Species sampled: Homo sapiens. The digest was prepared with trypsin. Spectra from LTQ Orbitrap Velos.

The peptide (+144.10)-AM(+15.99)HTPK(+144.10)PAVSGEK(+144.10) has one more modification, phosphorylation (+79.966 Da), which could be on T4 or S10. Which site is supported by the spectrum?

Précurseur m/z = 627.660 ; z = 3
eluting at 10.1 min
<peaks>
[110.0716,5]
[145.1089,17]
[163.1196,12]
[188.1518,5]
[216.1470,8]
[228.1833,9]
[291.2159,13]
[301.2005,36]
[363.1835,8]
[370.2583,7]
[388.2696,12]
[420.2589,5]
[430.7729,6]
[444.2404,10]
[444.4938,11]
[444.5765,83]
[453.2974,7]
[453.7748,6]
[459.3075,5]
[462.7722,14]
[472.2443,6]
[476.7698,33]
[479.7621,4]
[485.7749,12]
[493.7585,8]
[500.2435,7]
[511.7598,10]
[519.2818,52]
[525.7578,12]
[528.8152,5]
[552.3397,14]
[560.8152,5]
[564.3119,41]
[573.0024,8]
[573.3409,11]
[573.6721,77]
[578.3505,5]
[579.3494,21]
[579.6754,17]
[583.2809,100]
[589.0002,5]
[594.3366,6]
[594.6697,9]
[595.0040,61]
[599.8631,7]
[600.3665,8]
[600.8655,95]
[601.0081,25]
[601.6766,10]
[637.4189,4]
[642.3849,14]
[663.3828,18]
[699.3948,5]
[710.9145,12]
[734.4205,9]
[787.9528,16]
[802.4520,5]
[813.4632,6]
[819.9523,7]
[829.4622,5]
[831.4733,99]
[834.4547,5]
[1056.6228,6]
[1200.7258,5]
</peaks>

On the basis of y4 at 564.3119, y9^2+ at 600.8655 and y7 at 831.4733, the site that fits is T4, not S10. Result: site T4, (+144.10)-AM(+15.99)HT(+79.97)PK(+144.10)PAVSGEK(+144.10).

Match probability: 99%
Annotated peaks: y1 at 291.2159; y2 at 420.2589; y4 at 564.3119; y5 at 663.3828; y6 at 734.4205; y7 at 831.4733; y8^2+ at 552.3397; y9 at 1200.7258; y9^2+ at 600.8655; b1 at 216.1470; b2 at 363.1835; b3 at 500.2435; b6^2+ at 525.7578; y7-18 at 813.4632; y10-98^2+ at 642.3849; y11-98^2+ at 710.9145; b4-98 at 583.2809; b6-98^2+ at 476.7698; b8-98^2+ at 560.8152; a1 at 188.1518; a3 at 472.2443; parent-98^3+ at 595.0040; internal PK(+144.10) at 370.2583; internal PK(+144.10)PAV at 637.4189; immonium H at 110.0716; whole tag at 145.1089